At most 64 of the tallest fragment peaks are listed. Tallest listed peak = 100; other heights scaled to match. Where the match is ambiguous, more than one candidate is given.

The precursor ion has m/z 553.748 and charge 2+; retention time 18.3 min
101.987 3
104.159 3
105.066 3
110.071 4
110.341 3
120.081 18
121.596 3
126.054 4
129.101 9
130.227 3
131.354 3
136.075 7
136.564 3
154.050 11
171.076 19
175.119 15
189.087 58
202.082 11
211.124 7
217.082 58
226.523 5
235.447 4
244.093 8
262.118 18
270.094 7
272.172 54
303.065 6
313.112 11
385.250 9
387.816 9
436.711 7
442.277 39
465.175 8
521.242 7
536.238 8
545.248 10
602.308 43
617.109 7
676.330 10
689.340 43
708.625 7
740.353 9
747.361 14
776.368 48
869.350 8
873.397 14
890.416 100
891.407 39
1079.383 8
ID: SENSSC[+57.0215]GLPR
Confidence: confident
Mods: carbamidomethylation on C6
Calculated mass: 1105.4822 Da
Matched intensity: 63%
Measured neutral mass: 1105.481 Da
Marked peaks: 175.119 y1, 189.087 a2, 202.082 internal-NS, 217.082 b2, 244.093 internal-EN, 272.172 y2, 313.112 b3-H2O, 436.711 y8-H2O^2+, 442.277 y4, 602.308 y5, 689.340 y6, 776.368 y7, 873.397 y8-NH3, 890.416 y8

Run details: Recorded for this sample: run type: standard. The peptide ions were fragmented by HCD. Sample: chemically synthesised peptides.